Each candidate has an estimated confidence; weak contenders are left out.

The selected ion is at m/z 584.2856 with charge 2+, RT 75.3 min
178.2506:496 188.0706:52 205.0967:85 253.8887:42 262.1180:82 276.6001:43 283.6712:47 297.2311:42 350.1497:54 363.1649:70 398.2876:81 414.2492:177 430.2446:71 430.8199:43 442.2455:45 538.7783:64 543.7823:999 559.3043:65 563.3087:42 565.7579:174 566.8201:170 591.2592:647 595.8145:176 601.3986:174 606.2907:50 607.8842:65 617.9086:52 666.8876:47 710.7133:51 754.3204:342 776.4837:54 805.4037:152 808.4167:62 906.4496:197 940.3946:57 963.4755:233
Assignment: KVWYPMTGW
Confidence in the match: near certain
PTMs: none
Elemental formula: C58H78N12O12S
Precursor mass error: -1.4 ppm
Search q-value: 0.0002
From protein: DmX-like protein 2 (DMXL2, Q8TDJ6)
Observed mass: 1166.557 Da
Stretches of unproven order: K1-V2, P5-M6
Fragment ions: 205.0967 -> y(1); 262.1180 -> y(2); 363.1649 -> y(3); 414.2492 -> b(3); 559.3043 -> b(4)-H2O; 591.2592 -> y(5); 754.3204 -> y(6); 805.4037 -> b(6); 906.4496 -> b(7); 940.3946 -> y(7); 963.4755 -> b(8)

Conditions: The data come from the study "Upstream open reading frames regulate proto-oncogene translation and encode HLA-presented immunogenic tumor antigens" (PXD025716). The analysed material came from Homo sapiens. Sample details: material: CD34-enriched hematopoietic progenitor cells from mobilized blood; clinical group: benign (no hematological malignancy); extract: HLA class I peptides (W6/32 immunoaffinity); method: nano-LC-MS/MS, Orbitrap Fusion Lumos, CID, positive. Protease digestion: not performed. Dissociation method: CID.